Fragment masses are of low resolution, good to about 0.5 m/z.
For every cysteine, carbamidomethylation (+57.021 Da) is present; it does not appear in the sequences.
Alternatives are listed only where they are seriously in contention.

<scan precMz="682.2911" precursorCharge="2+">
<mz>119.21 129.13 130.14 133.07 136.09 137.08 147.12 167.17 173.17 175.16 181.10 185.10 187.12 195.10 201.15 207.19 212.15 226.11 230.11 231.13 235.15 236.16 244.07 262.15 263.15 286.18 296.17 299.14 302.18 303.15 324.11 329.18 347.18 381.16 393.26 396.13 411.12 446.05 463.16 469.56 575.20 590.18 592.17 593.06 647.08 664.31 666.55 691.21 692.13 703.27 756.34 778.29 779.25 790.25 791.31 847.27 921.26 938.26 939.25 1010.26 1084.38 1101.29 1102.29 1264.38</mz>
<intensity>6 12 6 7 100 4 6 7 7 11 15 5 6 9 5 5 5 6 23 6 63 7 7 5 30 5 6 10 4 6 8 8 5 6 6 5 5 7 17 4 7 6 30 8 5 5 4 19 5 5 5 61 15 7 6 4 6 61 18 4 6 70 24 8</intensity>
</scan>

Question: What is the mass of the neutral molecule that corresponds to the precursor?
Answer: The expression (m/z − 1.00728) × 2 evaluates to 1362.568 Da.

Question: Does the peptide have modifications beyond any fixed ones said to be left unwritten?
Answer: No, nothing to report.

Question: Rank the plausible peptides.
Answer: VYYCSVECQR - confident, 99%

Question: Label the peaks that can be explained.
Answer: y1 at 175.16; y2 at 303.15; y3 at 463.16; y4 at 592.17; y5 at 691.21; y6 at 778.29; y7 at 938.26; y8 at 1101.29; y9 at 1264.38; b2 at 263.15; y3-17 at 446.05; y4-17 at 575.20; y7-17 at 921.26; y8-17 at 1084.38; a2 at 235.15; imm(Y) at 136.09; y4 M+1 at 593.06; y5 M+1 at 692.13; y6 M+1 at 779.25; y7 M+1 at 939.25; y8 M+1 at 1102.29

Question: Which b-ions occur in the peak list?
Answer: b2.

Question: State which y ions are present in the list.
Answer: y1, y2, y3, y4, y5, y6, y7, y8 and y9.

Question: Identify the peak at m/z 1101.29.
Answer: m/z 1101.29: y8, the last 8 residues (YCSVECQR), charge 1+.

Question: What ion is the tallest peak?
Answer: The signal at m/z 136.09 corresponds to imm(Y), namely the immonium ion of tyrosine.